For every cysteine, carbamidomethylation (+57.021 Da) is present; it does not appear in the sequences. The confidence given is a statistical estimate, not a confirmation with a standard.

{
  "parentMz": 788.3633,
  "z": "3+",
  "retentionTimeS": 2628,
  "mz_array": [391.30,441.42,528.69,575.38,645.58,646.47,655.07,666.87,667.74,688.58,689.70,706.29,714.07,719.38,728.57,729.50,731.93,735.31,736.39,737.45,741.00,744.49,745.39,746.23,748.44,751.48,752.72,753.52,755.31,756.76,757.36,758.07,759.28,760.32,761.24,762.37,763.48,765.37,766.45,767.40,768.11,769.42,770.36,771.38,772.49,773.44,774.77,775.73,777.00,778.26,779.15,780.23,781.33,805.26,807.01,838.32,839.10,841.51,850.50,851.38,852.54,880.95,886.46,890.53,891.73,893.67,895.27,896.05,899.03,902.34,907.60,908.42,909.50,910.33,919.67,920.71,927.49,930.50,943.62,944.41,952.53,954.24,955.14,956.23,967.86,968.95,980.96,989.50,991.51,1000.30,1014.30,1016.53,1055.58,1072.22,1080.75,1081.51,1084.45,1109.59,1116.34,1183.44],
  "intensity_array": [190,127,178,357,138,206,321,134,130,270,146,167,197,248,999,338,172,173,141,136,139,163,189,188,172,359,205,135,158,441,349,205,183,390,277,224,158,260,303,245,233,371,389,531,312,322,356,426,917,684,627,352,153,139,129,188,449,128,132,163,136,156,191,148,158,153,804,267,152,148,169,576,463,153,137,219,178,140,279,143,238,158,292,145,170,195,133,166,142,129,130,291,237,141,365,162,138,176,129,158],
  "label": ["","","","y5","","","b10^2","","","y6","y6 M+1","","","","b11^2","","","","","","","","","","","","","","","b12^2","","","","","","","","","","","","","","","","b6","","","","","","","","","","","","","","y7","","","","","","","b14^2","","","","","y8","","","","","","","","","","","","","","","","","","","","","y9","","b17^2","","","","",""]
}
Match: QFRDPEYGEWFGYLNQEGK, probable, 90%
Mods: none; Molecular formula: C109H147N27O33; Precursor mass error: +1.1 ppm; Intensity explained: 20%; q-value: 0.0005; Source protein: N-acylglucosamine 2-epimerase (Renbp, P82343); Precursor neutral mass: 2362.068 Da

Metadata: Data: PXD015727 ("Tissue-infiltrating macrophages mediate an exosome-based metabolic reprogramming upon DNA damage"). The sample was taken from Mus musculus. Conditions of this sample: run type: fraction series; material: bone marrow-derived macrophage conditioned medium; medium: serum-free medium; time: 24 hours culture; extract: SDS-PAGE gel slices, in-gel trypsin digest. Protein digestion was performed with trypsin. Measurements were performed with LTQ Orbitrap as the instrument. Fragment tolerance: 0.5 m/z.